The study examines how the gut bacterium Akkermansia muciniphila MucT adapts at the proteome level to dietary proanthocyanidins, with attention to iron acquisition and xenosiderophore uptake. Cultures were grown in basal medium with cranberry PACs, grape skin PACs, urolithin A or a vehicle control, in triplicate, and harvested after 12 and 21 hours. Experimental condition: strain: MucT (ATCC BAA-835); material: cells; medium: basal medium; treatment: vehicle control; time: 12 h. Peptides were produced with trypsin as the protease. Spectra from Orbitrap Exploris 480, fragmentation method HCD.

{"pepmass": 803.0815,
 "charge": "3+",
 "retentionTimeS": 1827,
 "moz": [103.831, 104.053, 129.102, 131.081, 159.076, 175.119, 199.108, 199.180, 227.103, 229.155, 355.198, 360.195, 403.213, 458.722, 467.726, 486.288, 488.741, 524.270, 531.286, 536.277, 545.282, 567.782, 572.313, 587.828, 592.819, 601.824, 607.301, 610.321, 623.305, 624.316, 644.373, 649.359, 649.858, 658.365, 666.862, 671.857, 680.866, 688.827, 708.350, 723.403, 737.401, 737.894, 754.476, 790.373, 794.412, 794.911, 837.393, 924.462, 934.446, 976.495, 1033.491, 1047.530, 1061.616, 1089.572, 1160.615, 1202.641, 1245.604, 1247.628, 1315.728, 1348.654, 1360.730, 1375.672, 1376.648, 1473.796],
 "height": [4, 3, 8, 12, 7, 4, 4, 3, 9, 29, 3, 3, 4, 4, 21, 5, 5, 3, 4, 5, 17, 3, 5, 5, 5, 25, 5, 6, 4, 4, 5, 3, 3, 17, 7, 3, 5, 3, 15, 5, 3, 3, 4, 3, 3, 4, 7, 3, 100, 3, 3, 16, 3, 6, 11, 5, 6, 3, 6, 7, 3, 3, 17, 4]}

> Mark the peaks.
y1+ = 175.12, y3+ = 403.21, y5+ = 607.30, y6+ = 708.35, y7+ = 837.39, y8+ = 934.45, y8++ = 467.73, y9+ = 1047.53, y9++ = 524.27, y10+ = 1160.62, b2+ = 159.08, b7+ = 790.37, b9+ = 1033.49, b11+ = 1247.63, b11++ = 624.32, b12++ = 680.87, b13+ = 1473.80, b13++ = 737.40, y8-H2O++ = 458.72, b12-H2O++ = 671.86, a2+ = 131.08, int PE-CO = 199.11, int PE = 227.10, int PEK = 355.20, immonium M = 104.05

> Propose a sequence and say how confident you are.
SAPEKNYKDTILLPETGFPMR - almost certain

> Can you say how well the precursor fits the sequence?
Calc. m/z 803.0824, error -1.1 ppm.

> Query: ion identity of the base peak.
m/z 934.446 represents y8+, namely the last 8 residues (PETGFPMR), charge 1+.

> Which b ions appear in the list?
b2, b7, b9, b11, b12 and b13.

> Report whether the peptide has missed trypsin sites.
2, after K5 and K8.